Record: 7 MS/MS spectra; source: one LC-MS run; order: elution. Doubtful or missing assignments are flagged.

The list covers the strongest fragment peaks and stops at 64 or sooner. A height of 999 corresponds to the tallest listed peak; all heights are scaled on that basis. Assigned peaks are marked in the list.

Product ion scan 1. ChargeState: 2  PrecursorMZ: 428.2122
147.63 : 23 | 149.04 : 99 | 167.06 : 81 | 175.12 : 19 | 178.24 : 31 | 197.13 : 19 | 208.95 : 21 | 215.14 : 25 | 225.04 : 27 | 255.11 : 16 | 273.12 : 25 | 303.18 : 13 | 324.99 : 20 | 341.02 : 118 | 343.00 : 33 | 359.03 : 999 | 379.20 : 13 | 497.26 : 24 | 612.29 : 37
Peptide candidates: unassigned
Measured neutral mass: 854.410 Da

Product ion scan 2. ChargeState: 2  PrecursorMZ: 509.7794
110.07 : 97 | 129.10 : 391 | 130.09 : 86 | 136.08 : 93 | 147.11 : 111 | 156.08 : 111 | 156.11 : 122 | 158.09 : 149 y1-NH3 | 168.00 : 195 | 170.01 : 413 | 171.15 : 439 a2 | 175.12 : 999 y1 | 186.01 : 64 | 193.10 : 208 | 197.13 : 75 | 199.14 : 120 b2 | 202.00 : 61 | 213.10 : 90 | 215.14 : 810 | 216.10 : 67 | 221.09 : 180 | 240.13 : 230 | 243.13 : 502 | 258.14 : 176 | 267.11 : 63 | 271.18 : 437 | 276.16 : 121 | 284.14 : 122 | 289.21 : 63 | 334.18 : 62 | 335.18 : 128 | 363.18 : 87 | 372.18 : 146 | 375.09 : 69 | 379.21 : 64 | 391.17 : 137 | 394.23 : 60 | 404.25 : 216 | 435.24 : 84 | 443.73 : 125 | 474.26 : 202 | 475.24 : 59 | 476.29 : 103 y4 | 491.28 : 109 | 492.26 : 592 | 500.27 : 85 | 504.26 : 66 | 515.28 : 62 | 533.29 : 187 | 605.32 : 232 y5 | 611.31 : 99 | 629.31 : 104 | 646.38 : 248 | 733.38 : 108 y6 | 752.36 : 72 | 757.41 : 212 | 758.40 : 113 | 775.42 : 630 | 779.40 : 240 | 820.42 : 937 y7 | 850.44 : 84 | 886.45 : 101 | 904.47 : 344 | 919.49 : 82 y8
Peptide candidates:
1. VVSQETTVR	0.95
Calculated monoisotopic mass: 1017.5455 Da
Mass error: -1.2 ppm
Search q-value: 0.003
Measured neutral mass: 1017.544 Da
Order not fixed by the main ion series: T6-V8
Probable co-eluting peptide: LEELEKEK, 2+, precursor 509.28. Ions: y1 147.11, b2 243.13, y2 276.16, b3 372.18, y3 404.25, y4 533.29, y5 646.38, y6 775.42, y7 904.47

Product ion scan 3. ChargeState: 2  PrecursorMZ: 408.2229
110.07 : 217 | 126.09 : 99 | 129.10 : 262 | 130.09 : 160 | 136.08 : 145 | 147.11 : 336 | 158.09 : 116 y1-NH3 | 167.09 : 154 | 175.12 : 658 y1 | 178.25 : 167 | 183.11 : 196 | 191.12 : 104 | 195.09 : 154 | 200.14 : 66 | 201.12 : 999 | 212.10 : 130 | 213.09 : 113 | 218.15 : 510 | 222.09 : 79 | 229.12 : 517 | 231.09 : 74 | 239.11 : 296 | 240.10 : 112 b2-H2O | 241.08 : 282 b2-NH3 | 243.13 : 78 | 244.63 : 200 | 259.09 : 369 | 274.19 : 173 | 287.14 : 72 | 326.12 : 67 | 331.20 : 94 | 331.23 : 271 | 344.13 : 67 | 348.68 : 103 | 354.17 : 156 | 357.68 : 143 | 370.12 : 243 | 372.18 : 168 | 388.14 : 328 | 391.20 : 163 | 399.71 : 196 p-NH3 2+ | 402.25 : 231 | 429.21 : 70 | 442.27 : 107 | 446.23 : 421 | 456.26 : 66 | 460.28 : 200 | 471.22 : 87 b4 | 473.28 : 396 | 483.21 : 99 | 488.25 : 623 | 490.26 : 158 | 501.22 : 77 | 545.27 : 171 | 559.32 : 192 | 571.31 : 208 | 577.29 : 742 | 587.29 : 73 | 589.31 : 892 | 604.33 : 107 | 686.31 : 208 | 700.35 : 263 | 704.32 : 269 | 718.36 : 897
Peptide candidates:
1. QEVNGLR	0.25
2. another sequence or form	0.75
Measured neutral mass: 814.431 Da

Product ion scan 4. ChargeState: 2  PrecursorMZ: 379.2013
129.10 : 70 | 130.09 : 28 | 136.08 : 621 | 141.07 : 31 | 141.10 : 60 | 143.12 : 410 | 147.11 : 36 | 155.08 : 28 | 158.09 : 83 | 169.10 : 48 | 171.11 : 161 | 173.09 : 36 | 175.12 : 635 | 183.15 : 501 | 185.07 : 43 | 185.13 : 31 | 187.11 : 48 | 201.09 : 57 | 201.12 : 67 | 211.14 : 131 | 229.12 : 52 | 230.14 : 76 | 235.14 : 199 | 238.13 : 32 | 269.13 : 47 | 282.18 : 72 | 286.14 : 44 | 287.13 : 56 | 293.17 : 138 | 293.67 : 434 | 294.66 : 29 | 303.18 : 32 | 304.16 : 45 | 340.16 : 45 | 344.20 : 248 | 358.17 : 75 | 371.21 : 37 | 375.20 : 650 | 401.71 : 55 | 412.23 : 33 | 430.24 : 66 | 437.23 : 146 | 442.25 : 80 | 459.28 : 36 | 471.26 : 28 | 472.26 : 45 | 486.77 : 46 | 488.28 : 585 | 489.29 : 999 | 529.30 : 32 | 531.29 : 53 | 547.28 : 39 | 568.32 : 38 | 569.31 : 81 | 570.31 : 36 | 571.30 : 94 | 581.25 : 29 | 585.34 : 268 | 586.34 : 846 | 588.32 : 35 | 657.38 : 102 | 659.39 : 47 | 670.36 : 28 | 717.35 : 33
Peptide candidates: no confident match
Measured neutral mass: 756.388 Da

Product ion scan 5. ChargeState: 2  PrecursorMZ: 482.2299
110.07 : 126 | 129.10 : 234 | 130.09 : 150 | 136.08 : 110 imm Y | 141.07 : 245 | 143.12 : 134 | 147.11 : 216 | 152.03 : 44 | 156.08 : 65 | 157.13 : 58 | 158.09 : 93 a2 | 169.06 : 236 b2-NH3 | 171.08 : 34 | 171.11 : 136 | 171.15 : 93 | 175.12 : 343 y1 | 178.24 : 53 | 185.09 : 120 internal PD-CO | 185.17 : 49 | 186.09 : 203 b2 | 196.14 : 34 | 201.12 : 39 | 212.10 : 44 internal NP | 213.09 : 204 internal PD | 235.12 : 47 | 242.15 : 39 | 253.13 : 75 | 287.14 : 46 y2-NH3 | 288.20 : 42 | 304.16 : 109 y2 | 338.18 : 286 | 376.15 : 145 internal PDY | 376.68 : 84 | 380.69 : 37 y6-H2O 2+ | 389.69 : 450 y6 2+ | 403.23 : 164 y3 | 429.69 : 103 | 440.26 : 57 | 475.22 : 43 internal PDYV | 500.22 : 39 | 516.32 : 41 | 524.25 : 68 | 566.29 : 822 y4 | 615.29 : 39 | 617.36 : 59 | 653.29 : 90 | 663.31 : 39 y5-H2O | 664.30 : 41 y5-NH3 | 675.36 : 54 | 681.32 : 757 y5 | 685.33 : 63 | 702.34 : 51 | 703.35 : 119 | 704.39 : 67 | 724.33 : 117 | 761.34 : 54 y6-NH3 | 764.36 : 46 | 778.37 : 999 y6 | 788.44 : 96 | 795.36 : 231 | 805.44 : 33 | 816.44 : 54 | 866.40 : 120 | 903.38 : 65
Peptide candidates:
1. ANPDYVER	0.98
Calculated monoisotopic mass: 962.4458 Da
Mass error: -0.5 ppm
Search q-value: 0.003
Measured neutral mass: 962.445 Da
Order not fixed by the main ion series: A1-N2

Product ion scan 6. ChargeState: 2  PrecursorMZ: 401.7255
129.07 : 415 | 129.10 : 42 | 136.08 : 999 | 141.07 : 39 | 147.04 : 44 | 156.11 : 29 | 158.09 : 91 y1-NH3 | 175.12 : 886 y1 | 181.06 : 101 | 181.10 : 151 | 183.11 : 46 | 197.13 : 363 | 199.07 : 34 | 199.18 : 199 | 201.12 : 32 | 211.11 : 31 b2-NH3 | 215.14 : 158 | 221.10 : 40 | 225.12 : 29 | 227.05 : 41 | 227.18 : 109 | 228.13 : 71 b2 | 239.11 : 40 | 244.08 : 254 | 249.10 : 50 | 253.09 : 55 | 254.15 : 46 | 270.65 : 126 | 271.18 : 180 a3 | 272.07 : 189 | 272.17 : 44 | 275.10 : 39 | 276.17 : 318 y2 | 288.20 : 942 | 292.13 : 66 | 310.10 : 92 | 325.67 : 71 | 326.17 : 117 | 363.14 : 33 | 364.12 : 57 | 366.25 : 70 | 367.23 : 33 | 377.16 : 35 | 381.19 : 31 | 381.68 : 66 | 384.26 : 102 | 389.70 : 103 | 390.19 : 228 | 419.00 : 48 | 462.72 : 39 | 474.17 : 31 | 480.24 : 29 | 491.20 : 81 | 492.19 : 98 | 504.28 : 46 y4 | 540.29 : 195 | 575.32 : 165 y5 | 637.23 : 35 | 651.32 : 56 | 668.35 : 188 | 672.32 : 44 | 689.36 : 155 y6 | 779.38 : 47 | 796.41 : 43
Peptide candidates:
1. LNALDTR	0.80
2. another sequence or form	0.20
Measured neutral mass: 801.436 Da

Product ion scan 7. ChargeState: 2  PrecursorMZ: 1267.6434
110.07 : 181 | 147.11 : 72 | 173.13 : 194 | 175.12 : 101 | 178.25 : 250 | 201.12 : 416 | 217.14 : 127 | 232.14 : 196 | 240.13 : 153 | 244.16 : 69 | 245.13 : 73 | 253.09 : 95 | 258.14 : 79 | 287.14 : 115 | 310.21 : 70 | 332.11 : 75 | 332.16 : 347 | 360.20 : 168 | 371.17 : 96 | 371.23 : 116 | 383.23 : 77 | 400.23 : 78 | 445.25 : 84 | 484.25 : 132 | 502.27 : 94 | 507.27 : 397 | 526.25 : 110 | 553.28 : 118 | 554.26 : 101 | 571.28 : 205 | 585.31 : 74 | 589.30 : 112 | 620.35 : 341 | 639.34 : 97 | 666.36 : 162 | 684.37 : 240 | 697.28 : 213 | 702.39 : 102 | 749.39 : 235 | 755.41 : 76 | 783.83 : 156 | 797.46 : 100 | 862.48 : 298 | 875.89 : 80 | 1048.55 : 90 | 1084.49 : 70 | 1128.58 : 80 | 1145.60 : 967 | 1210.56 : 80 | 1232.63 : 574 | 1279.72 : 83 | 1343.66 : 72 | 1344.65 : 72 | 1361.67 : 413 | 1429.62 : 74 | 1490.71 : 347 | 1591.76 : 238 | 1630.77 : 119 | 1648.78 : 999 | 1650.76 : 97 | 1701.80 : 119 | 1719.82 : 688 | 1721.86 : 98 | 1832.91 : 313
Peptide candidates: no reliable match
Measured neutral mass: 2533.272 Da

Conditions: Taxonomy: Moorella thermoacetica ATCC 39073. Proteomics of the Moorella thermoacetica-CdS photosynthetic biohybrid system, aiming to clarify electron transport, CO2 fixation and energy production. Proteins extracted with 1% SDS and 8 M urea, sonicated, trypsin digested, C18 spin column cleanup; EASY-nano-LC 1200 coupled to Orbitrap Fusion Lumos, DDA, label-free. Sample conditions: strain: ATCC 39073. Digestion enzyme: trypsin. How were the spectra acquired? On Orbitrap Fusion Lumos, using HCD.